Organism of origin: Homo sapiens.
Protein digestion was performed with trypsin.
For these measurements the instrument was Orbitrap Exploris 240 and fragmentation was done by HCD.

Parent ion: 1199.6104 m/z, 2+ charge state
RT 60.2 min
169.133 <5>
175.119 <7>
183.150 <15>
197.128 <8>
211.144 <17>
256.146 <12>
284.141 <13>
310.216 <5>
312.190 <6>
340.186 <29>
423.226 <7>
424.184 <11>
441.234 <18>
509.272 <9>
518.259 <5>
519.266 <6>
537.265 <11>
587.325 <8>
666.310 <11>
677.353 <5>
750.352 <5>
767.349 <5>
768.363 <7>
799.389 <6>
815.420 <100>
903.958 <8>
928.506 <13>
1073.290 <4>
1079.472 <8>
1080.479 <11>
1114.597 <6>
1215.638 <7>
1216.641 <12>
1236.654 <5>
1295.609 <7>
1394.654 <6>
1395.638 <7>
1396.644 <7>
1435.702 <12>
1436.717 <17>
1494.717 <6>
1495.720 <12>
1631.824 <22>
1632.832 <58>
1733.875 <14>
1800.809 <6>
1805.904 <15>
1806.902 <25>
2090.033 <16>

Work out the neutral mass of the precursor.
It is 2397.206 Da, since (m/z − 1.00728) × 2 gives that value.

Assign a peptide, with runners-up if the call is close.
[-17.0265]-QNTPLETPVGYTWIPMLQNGR
Match probability: 0.90

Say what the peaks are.
175.119 is y1, 587.325 is y5, 815.420 is y7, 928.506 is y8, 1114.597 is y9, 1215.638 is y10, 1435.702 is y12, 1631.824 is y14, 424.184 is b4, 537.265 is b5, 666.310 is b6, 767.349 is b7, 519.266 is b5-H2O, 509.272 is a5, 312.190 is int TPL, 340.186 is int PLE, 441.234 is int TPLE, 518.259 is int PVGYT, 1436.717 is y12 M+1

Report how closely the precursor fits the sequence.
Referenced to the computed m/z of 1199.5966, the error is +11.5 ppm.

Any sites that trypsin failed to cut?
No missed cleavages.

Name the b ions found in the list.
b4, b5, b6 and b7.